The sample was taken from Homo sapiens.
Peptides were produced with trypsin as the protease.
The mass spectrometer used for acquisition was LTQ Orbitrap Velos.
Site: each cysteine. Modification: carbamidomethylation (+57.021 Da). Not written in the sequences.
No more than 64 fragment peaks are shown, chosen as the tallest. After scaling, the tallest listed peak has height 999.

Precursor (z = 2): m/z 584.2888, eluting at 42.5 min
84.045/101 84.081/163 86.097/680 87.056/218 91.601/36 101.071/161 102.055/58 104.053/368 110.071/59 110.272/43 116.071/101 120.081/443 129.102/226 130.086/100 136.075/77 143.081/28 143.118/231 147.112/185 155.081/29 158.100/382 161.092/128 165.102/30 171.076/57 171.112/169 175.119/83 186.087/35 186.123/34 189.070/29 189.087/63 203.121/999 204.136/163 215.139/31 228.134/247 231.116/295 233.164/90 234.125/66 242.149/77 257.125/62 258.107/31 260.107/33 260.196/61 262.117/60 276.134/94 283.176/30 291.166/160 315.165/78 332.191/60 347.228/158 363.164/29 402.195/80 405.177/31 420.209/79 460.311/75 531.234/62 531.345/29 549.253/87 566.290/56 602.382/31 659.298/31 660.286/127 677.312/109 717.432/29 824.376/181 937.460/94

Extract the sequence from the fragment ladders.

The 2+ precursor at m/z 584.2888 corresponds to a neutral mass of 1166.563 Da.

y ladder, read from the C-terminal end, beginning with water plus a proton (19.018):
y1 147.112: +128.094 = K
y2 204.136: +57.024 = G
y3 291.166: +87.030 = S
y4 420.209: +129.043 = E
y5 549.253: +129.044 = E
y6 677.312: +128.059 = Q
y7 824.376: +147.064 = F
y8 937.460: +113.084 = L/I
Delta mass, final y ion to intact peptide (MH+): 230.11 = a gap that may be M + V (this step gives no order)

These steps get as far as <gap 230.11>LFQEESGK, leaving the gaps open. L = Leu or Ile.

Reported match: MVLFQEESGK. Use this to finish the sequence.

230.11 = MV (calculated 230.109)
Its calculated mass is 1166.564 Da, and the precursor gives 1166.563.

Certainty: 0.99
Peaks accounted for:
147.112  y1
204.136  y2
291.166  y3
420.209  y4
549.253  y5
677.312  y6
824.376  y7
937.460  y8
231.116  b2
129.102  y1-H2O
130.086  y1-NH3
186.123  y2-H2O
402.195  y4-H2O
531.234  y5-H2O
659.298  y6-H2O
660.286  y6-NH3
203.121  a2
258.107  internal-QE
276.134  internal-FQ
405.177  internal-FQE
84.045  immonium E-H2O
84.081  immonium K-NH3
86.097  immonium L/I
101.071  immonium Q
102.055  immonium E
104.053  immonium M
120.081  immonium F